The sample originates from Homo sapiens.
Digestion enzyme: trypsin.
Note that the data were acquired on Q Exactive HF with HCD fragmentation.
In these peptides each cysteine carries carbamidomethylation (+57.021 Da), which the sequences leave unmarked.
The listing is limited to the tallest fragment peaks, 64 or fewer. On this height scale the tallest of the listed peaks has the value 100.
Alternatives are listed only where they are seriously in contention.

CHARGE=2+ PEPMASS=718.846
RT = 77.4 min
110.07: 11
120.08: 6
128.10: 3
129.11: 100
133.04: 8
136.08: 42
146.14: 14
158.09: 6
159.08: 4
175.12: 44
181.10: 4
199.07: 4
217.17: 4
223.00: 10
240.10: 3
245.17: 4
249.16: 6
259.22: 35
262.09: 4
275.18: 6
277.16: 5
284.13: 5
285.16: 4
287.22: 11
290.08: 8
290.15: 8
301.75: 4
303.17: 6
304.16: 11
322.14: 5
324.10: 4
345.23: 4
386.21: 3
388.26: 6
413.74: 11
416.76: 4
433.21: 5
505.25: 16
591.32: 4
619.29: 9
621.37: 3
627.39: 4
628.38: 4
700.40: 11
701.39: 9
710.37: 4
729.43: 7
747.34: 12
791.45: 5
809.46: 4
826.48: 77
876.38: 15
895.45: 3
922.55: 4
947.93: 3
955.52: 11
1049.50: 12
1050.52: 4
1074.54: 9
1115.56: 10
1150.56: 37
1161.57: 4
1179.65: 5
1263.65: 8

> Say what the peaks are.
y1 +R = 175.12, y7 = 729.43, y8 +P = 826.48, y8++ = 413.74, y9 +E = 955.52, y10 +C = 1115.56, b2 +TG = 159.08, b3 +Y = 322.14, y1-NH3 = 158.09, y8-NH3 = 809.46, C(cam) immonium = 133.04, Y immonium = 136.08

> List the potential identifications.
TGYCEPPTGVSLR 0.99